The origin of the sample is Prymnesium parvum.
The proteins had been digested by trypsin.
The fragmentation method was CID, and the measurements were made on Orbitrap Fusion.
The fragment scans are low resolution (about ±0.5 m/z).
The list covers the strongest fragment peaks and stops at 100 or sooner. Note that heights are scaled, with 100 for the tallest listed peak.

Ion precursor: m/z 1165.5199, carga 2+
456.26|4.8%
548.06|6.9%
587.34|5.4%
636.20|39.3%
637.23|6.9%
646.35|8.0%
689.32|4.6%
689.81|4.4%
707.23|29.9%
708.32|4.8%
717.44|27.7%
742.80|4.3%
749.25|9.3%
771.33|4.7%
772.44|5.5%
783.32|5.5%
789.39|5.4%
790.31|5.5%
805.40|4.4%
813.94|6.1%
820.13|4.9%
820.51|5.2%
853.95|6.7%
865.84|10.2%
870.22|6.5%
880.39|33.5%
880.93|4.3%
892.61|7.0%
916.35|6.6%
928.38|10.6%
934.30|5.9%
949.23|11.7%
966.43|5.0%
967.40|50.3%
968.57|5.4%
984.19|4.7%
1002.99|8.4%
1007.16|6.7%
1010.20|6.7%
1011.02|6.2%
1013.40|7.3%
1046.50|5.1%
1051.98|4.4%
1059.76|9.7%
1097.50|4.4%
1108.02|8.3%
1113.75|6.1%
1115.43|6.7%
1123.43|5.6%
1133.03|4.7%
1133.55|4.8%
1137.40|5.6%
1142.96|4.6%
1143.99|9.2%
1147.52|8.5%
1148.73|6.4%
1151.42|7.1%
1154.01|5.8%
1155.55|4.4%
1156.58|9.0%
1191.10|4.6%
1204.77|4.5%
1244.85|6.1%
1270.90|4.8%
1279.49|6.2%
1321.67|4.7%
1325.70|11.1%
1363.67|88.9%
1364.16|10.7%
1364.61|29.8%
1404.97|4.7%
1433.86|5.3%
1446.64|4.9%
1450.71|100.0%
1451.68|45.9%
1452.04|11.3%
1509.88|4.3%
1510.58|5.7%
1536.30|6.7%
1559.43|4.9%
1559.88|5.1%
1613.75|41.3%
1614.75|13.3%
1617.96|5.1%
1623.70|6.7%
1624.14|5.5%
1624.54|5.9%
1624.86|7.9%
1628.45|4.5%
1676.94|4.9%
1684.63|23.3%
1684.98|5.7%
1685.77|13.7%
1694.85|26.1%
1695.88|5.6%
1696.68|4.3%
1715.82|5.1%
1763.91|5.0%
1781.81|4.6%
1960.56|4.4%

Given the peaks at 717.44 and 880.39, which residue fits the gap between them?
The match is tyrosine (Y): gap 162.95, residue mass 163.06.

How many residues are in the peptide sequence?
22 residues in total.

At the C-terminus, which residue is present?
Residue: lysine (K).

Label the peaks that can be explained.
636.20 y6 | 637.23 y6 13C | 646.35 b6 | 707.23 y7 | 708.32 y7 13C | 717.44 b7 | 820.51 y8 | 880.39 b8 | 967.40 b9 | 968.57 b9 13C | 1108.02 y21^2 | 1133.55 y11-H2O | 1156.58 precursor-H2O^2 | 1363.67 y13 | 1450.71 y14 | 1451.68 y14 13C | 1510.58 b14 | 1613.75 y15 | 1614.75 y15 13C | 1623.70 b15 | 1684.63 y16 | 1694.85 b16 | 1695.88 b16 13C | 1781.81 b17

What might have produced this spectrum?
1) DAISC(cam)VAYSPDSMLLASGC(cam)ANK - 99%